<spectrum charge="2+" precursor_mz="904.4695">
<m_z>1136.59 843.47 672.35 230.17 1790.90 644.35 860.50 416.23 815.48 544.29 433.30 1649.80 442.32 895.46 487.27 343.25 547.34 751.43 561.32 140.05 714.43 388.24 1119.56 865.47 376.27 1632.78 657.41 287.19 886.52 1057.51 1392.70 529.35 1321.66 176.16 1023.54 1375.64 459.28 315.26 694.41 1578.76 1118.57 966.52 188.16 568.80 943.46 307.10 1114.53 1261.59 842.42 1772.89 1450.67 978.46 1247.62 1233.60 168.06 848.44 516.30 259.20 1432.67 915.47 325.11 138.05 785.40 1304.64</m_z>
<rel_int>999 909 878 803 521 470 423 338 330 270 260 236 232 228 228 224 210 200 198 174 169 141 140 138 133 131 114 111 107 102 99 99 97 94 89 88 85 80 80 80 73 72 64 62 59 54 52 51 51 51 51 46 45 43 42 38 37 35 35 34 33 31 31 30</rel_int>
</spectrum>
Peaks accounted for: {"y1": 376.27, "y2": 433.30, "y3": 547.34, "y4": 694.41, "y5": 751.43, "y6": 865.47, "y7": 966.52, "y8": 1023.54, "y9": 1136.59, "y9++": 568.80, "y11": 1321.66, "y12": 1392.70, "b1": 287.19, "b2": 416.23, "b3": 487.27, "b4": 544.29, "b5": 672.35, "b6": 785.40, "b7": 842.42, "b8": 943.46, "b9": 1057.51, "b10": 1114.53, "b11": 1261.59, "b12": 1375.64, "b13": 1432.67, "y6-NH3": 848.44, "y9-H2O": 1118.57, "y9-NH3": 1119.56, "y10-NH3": 1247.62, "y11-NH3": 1304.64, "a1": 259.20, "a2": 388.24, "a3": 459.28, "a4": 516.30, "a5": 644.35, "a8": 915.47, "a11": 1233.60, "precursor-H2O++": 895.46, "tag ion": 230.17}
Sequence: (tmt)-GEAGQP(ox)GTNGFNGK(tmt)
Confidence: 0.90
Theoretical neutral mass: 1806.9266 Da | Mass error: -1.2 ppm | Intensity explained: 61% | Bond coverage: 13 of 13 | Protein match: Uncharacterized protein (NEMVEDRAFT_v1g204742, A7S046) | Position in protein: 757-770 | Species: Nematostella vectensis | Neutral mass: 1806.924 Da

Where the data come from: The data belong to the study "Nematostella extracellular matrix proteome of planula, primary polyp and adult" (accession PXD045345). Sample origin: Nematostella vectensis. Experimental condition: material: decellularized mesoglea (extracellular matrix). The digesting enzyme was trypsin. The measurements were made on Q Exactive.